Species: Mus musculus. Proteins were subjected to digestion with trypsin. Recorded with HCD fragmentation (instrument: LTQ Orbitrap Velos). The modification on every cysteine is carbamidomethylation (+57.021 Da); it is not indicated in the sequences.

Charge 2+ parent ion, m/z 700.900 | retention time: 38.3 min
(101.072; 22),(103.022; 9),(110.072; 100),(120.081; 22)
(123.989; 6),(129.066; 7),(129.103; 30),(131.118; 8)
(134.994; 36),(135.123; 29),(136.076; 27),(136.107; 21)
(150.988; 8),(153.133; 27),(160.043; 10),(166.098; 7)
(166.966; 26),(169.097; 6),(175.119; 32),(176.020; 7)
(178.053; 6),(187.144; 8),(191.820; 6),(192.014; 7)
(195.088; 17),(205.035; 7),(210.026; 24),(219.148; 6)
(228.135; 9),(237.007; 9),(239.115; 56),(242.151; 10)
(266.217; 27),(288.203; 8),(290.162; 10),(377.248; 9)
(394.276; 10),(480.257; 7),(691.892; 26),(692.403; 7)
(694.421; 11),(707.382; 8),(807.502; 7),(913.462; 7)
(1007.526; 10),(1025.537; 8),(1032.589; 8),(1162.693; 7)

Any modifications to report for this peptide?
Yes, this peptide has a heavy SILAC label on K12.

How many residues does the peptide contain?
Peptide length = 12 residues.

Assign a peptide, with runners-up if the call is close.
HTLQNINSVQLK(+6) - 99%

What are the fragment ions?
{"153.133": "y1", "266.217": "y2", "394.276": "y3", "694.421": "y6", "807.502": "y7", "1162.693": "y10", "239.115": "b2", "480.257": "b4", "707.382": "b6", "1007.526": "b9", "135.123": "y1-H2O", "136.107": "y1-NH3", "377.248": "y3-NH3", "691.892": "p-H2O(2+)", "228.135": "int(NI)", "242.151": "int(LQ)", "101.072": "Imm-Q", "110.072": "Imm-H"}

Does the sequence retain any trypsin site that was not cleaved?
No site was missed.

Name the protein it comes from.
Cytoskeleton-associated protein 5 (Ckap5, A2AGT5), residues 201 to 212.